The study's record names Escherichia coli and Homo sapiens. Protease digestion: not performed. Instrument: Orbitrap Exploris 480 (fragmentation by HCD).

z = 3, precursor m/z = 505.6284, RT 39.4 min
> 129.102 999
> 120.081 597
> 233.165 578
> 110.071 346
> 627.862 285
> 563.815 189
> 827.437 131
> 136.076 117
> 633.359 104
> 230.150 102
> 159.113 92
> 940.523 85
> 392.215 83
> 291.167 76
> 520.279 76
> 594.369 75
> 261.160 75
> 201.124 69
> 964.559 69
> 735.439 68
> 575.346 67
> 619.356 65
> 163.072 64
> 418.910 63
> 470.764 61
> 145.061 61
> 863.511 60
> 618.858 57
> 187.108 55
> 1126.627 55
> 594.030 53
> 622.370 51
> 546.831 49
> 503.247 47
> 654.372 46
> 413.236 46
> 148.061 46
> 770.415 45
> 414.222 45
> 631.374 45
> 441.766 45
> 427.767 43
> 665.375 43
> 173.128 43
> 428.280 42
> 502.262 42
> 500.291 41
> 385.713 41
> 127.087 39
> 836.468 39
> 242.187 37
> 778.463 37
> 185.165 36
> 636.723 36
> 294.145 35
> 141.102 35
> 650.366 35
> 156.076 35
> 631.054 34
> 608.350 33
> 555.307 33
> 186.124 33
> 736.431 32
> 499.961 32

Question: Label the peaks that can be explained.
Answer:
y2+ +GS 163.072
y3+ +K 291.167
y4+ +T 392.215
y5+ +Q 520.279
y6+ +L 633.359
y7+ +H 770.415
y7++ 385.713
y8+ +G 827.437
y8++ 414.222
y9+ +I 940.523
y9++ 470.764
y11+ +SV 1126.627
y11++ 563.815
y12++ +K 627.862
y12+++ 418.910
b2+ +FI 261.160
b8++ 441.766
y2-H2O+ 145.061
y5-H2O+ 502.262
y5-NH3+ 503.247
y11-NH3++ 555.307
y12-H2O++ 618.858
y12-NH3++ 619.356
b3-H2O++ 186.124
a2+ 233.165
internal-SV-CO 159.113
internal-SV 187.108
internal-TK 230.150
internal-IK 242.187
imm. H 110.071
imm. F 120.081

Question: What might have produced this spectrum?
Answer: FIKSVIGHLQTKGS
Match confidence: 0.99